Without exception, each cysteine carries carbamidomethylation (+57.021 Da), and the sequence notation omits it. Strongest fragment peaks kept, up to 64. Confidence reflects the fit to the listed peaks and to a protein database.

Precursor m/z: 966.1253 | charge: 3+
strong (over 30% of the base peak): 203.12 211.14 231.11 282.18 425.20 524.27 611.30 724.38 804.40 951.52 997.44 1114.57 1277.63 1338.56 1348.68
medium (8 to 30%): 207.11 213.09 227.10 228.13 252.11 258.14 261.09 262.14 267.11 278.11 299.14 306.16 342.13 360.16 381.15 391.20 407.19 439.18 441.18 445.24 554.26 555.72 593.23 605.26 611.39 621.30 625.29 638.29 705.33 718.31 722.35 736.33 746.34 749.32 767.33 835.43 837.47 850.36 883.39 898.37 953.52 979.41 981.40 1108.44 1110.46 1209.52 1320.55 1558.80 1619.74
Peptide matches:
* VMESAVEHNPDEPLAYYNLISVYDK	near certain
Elemental formula: C130H194N30O43S | Precursor error: -3.3 ppm | Share of listed intensity explained: 82% | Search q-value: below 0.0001 | From protein: Uncharacterized protein (NITMOv2_3620, A0A0K2GHC3) | Position in protein: 218-242 | Organism: Nitrospira moscoviensis | Observed mass: 2895.354 Da | Order not shown by the fragments: V1-M2, S4-E7, P10-D11, D24-K25
Peak identities: 611.30: y5, 203.12: a2, 425.20: y3, 282.18: int(PLA), 211.14: int(PL), 997.44: b9, 1338.56: b12, 231.11: b2, 1114.57: y9, 1277.63: y10, 951.52: y8, 724.38: y6, 1348.68: y11, 524.27: y4, 306.16: y5^2, 262.14: y2, 979.41: b9-H2O, 261.09: int(ME), 278.11: int(YN), 837.47: y7, 1209.52: b11, 228.13: int(NL), 441.18: int(YYN), 718.31: b13^2, 342.13: int(PDE), 1320.55: b12-H2O, 252.11: int(HN), 883.39: b8, 227.10: int(EP), 1558.80: y13, 391.20: int(YNL), 605.26: b11^2, 213.09: int(PD), 746.34: b7, 835.43: y14-H2O^2, 722.35: int(PLAYYN), 1619.74: b15, 258.14: int(SAV), 360.16: b3, 439.18: int(PDEP), 554.26: int(YYNL), 407.19: y3-H2O, 267.11: int(EH), 445.24: int(PLAY), 381.15: int(EHN)

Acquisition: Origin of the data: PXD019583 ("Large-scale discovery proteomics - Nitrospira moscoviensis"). Species: Nitrospira moscoviensis. The sample: run type: fraction series; strain: M-1; genome: NZ_CP011801.1; material: cells; medium: NOB mineral salts medium with nitrite; setting: membrane bioreactor, steady state; extract: soluble protein fraction, high pH reversed-phase fractionated; fraction: high pH fraction 6. Protein digestion was performed with trypsin. What were the spectra measured on? Q Exactive.